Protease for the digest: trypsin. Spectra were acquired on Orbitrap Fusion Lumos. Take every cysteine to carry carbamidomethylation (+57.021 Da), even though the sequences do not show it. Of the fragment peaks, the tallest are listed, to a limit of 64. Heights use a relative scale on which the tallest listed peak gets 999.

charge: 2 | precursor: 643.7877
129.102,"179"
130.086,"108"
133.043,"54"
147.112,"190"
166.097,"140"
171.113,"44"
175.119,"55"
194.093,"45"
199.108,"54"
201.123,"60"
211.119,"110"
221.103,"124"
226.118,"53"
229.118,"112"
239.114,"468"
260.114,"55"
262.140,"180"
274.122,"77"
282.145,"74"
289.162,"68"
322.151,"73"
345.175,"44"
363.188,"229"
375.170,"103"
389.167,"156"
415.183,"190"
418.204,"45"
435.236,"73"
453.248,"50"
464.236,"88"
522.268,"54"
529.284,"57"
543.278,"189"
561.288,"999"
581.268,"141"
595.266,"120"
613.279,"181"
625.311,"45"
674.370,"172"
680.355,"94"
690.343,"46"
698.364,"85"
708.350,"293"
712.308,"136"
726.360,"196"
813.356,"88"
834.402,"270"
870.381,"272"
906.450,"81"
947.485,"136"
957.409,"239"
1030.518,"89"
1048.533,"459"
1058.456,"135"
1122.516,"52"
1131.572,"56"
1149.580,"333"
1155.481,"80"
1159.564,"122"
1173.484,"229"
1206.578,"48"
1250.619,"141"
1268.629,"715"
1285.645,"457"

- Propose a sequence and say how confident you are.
  IDTSGTMYEGGR
Confidence: very strong, 99%

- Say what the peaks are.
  [(175.119, "y1"), (201.123, "a2"), (229.118, "b2"), (289.162, "y3"), (418.204, "y4"), (581.268, "y5"), (712.308, "y6"), (813.356, "y7"), (870.381, "y8"), (957.409, "y9"), (1058.456, "y10"), (1155.481, "y11-H2O"), (1173.484, "y11")]

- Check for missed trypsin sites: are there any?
  No missed cleavages.